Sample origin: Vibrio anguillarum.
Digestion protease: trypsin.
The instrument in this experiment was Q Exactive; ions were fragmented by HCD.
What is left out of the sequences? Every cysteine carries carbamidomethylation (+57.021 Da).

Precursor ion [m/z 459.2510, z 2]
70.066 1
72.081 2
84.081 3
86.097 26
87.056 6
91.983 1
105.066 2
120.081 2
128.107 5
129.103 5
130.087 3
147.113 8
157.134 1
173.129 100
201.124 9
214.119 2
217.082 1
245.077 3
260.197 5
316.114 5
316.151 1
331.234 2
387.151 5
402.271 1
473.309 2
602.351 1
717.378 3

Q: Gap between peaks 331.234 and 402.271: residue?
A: Gap: 71.037 | Match: alanine (A) | Residue mass: 71.037

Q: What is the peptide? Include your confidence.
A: SIDEAAAIK, firm

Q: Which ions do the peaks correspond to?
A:
m/z 84.081: imm K-NH3
m/z 86.097: imm L/I
m/z 129.103: y(1)-H2O
m/z 130.087: y(1)-NH3
m/z 147.113: y(1)
m/z 173.129: a(2)
m/z 201.124: b(2)
m/z 214.119: int AAA
m/z 217.082: int DE-CO
m/z 245.077: int DE
m/z 260.197: y(2)
m/z 316.114: int DEA
m/z 316.151: b(3)
m/z 331.234: y(3)
m/z 387.151: int DEAA
m/z 402.271: y(4)
m/z 473.309: y(5)
m/z 602.351: y(6)
m/z 717.378: y(7)

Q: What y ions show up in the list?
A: y1, y2, y3, y4, y5, y6 and y7.

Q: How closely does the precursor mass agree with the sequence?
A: The error is +1.0 ppm, given a calculated m/z of 459.2506.

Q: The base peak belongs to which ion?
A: m/z 173.129 is identified as a(2), representing the first 2 residues (SI), charge 1+, minus CO.

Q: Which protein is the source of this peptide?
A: Iron-sulfur cluster assembly scaffold protein IscU (iscU, A0A191W202), residues 81 to 89; the same sequence is also encoded elsewhere (other genes: 4).